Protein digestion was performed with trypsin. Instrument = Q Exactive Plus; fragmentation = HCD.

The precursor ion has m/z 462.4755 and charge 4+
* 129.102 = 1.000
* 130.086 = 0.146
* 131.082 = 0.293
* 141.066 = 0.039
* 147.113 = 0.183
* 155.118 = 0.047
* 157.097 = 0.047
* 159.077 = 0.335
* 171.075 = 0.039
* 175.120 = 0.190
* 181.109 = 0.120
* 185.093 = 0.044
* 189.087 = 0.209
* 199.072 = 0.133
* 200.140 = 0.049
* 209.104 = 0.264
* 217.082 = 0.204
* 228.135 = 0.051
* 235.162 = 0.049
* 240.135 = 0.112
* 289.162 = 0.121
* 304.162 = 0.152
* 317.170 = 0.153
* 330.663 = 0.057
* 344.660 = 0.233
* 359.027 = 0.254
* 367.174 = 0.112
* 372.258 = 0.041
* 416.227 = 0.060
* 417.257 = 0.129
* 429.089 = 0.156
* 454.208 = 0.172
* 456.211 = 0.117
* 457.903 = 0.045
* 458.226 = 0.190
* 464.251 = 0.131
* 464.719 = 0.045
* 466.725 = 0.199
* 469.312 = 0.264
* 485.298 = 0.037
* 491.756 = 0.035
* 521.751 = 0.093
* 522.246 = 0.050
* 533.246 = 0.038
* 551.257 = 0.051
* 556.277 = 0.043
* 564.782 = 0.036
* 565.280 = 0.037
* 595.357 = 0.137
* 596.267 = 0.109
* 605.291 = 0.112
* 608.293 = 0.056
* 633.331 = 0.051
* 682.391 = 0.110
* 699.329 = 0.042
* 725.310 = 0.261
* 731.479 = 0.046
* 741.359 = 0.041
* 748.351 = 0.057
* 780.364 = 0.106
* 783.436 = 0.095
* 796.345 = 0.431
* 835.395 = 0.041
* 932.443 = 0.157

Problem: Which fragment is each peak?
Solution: y1 at 175.120; y2 at 289.162; y3 at 417.257; y5 at 633.331; y5 2+ at 317.170; y6 at 748.351; y7 at 835.395; y8 at 932.443; y8 2+ at 466.725; b2 at 209.104; b4 at 367.174; b6 at 551.257; b7 2+ at 344.660; b9 2+ at 458.226; y9-H2O 2+ at 521.751; y9-NH3 2+ at 522.246; b6-H2O at 533.246; a2 at 181.109

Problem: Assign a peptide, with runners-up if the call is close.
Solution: HASAPSHVQPSDSEKNR, probability 0.99

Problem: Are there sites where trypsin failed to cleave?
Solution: 1, C-terminal to K15.

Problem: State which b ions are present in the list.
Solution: b2, b4, b6, b7 and b9.

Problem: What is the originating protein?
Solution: TBC1 domain family member 4 (TBC1D4, O60343), residues 339 to 355.